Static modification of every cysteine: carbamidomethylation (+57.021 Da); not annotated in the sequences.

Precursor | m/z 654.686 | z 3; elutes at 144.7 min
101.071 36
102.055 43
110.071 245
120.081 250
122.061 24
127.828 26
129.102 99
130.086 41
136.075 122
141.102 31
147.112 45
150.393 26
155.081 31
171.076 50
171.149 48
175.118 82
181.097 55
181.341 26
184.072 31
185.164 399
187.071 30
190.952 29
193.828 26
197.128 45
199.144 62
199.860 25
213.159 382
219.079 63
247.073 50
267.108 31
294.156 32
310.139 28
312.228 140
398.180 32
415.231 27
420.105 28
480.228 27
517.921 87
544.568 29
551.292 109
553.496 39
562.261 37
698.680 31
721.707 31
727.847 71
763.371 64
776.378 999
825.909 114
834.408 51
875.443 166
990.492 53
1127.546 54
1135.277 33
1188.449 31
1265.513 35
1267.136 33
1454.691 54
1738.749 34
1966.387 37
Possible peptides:
1. LVVVPPTEHGVAPDFTQR (prob. 99%)
Theoretical neutral mass: 1961.0371 Da
Matched intensity: 72%
Bonds covered: 10 of 17
Protein match: Prion-like-, putative (Bma-ketn-1, A0A4E9FQM8)
Residues the ladder does not order: L1-V2, P6-E8, G10-V11, P13-D14, F15-Q17
Interpreted peaks: 101.07 [imm Q]; 102.06 [imm E]; 110.07 [imm H]; 120.08 [imm F]; 171.15 [int(VV-CO)]; 175.12 [y1]; 185.16 [a2]; 197.13 [int(VP)]; 199.14 [int(VV)]; 213.16 [b2]; 267.11 [int(EH)]; 294.16 [int(HGV)]; 312.23 [b3]; 551.29 [y4]; 562.26 [int(PPTEH)]; 727.85 [y13++]; 763.37 [y6]; 776.38 [y14++]; 825.91 [y15++]; 834.41 [y7]; 875.44 [y16++]; 990.49 [y9]; 1127.55 [y10]; 1454.69 [y13]

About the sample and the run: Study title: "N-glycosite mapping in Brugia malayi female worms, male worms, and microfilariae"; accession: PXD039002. Organism of origin: Brugia malayi. Recorded for this sample: material: whole worms; time: adult male; treatment: PNGase F deglycosylation in 18O water; extract: total tryptic peptides (no enrichment). Protease used: trypsin. Note that the instrument was Q Exactive.